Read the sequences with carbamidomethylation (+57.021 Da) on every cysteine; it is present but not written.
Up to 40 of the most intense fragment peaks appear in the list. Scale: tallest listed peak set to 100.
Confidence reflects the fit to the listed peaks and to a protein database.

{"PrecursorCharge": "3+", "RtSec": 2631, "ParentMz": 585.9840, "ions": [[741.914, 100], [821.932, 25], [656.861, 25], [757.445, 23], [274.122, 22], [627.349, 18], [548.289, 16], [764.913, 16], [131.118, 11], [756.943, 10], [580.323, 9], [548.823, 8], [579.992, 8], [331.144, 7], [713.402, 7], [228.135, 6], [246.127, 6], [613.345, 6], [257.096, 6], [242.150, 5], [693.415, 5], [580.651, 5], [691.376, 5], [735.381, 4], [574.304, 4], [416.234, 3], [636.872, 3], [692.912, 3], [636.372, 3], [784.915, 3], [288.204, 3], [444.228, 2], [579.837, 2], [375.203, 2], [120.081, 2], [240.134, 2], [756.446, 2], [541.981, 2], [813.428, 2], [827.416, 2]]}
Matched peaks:
| m/z | ion |
|---|---|
| 548.823 | y9²⁺ |
| 613.345 | y10²⁺ +E |
| 656.861 | y11²⁺ +S |
| 713.402 | y12²⁺ +L |
| 741.914 | y13²⁺ +G |
| 821.932 | y14²⁺ +C |
| 548.289 | y14³⁺ |
| 274.122 | b2 +LC |
| 331.144 | b3 +G |
| 444.228 | b4 +L |
| 246.127 | a2 |
| 416.234 | a4 |
Leading candidate: LCGLSEGPQAWLLRR - strong, 90%
Modified residues: only the fixed ones
Elemental formula: C77H126N24O21S
Error: +2.9 ppm
Backbone bonds with an ion: 6 of 14
Observed mass: 1754.930 Da
Stretches of unproven order: G7-R15

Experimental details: Sample details: run type: standard. Fragmentation was done with HCD. No biological sample was used; the peptides were synthesised.